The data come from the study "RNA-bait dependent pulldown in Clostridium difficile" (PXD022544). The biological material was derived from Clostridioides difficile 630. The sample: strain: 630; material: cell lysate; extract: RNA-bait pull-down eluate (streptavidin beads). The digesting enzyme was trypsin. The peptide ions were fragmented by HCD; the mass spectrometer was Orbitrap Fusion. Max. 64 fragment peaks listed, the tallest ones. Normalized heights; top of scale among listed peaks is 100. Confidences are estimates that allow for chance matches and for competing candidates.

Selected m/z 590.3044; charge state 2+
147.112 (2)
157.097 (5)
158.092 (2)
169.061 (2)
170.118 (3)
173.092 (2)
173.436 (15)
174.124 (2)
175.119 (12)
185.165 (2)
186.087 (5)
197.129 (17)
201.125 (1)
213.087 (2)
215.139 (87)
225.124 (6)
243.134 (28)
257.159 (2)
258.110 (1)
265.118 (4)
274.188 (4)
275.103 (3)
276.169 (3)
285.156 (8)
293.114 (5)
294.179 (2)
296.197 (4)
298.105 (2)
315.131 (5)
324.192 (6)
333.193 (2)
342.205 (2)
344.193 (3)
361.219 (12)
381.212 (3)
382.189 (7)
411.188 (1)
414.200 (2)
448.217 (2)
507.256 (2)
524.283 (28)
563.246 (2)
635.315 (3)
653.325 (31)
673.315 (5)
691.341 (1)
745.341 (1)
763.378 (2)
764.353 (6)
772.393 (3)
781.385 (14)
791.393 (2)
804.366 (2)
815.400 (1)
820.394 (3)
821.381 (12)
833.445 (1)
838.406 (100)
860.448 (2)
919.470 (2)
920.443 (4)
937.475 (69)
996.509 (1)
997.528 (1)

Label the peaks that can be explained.
157.097 = int VG | 158.092 = y1-NH3 | 175.119 = y1 | 186.087 = int GQ | 215.139 = a2 | 225.124 = b2-H2O | 243.134 = b2 | 257.159 = y2-NH3 | 258.110 = int QE | 265.118 = int EY-CO | 274.188 = y2 | 275.103 = int EY-H2O | 285.156 = int VGQ | 293.114 = int EY | 315.131 = int GQE | 324.192 = b3-H2O | 342.205 = b3 | 344.193 = y3-NH3 | 361.219 = y3 | 381.212 = b4-H2O | 382.189 = y6-H2O++ | 414.200 = int VGQE | 507.256 = y4-NH3 | 524.283 = y4 | 635.315 = y5-H2O | 653.325 = y5 | 763.378 = y6-H2O | 764.353 = y6-NH3 | 781.385 = y6 | 820.394 = y7-H2O | 821.381 = y7-NH3 | 838.406 = y7 | 919.470 = y8-H2O | 920.443 = y8-NH3 | 937.475 = y8

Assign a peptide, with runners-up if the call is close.
EIVGQEYSVR (confidence 99%)

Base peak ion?
Assignment for m/z 838.406: y7, i.e. the last 7 residues (GQEYSVR), charge 1+.